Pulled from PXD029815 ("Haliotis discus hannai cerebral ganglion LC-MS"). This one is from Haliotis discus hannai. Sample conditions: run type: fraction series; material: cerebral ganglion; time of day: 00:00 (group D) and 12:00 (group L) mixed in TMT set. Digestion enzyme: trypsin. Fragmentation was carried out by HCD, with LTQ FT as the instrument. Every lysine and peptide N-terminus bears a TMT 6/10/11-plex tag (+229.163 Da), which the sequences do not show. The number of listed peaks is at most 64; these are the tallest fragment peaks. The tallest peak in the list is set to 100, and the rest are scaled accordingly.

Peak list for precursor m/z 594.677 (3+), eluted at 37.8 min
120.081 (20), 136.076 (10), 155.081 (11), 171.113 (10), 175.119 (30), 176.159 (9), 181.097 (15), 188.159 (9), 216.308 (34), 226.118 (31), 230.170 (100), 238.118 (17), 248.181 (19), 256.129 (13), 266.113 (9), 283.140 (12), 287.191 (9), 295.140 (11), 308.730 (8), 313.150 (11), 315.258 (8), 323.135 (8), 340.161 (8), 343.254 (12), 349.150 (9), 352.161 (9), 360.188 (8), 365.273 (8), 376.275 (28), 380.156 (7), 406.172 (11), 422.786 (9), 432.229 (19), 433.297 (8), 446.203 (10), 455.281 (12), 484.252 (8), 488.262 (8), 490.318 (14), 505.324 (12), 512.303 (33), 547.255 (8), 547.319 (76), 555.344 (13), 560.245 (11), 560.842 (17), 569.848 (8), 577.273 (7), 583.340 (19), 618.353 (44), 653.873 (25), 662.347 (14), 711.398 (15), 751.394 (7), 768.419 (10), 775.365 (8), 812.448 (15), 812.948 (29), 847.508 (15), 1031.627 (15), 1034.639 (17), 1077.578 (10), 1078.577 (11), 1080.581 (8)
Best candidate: GKISFEN[Deamidated]AVTTR
Est. probability: 99%
Elemental formula: C73[13C]8H134N18[15N]2O24
Monoisotopic mass: 1781.0089 Da
Intensity explained: 34%
Backbone bonds with an ion: 6 of 11
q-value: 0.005
Measured neutral mass: 1781.009 Da
Order not fixed by the main ion series: K2-S4, F5-E6, V9-T11
Assigned peaks: cleaved tag 230.170 | y5 547.319 | b7^2 618.353 | y1 175.119 | b8^2 653.873 | F immonium 120.081 | b6^2 560.842 | y6 662.347 | b1 287.191 | b4^2 422.786 | y3-NH3 360.188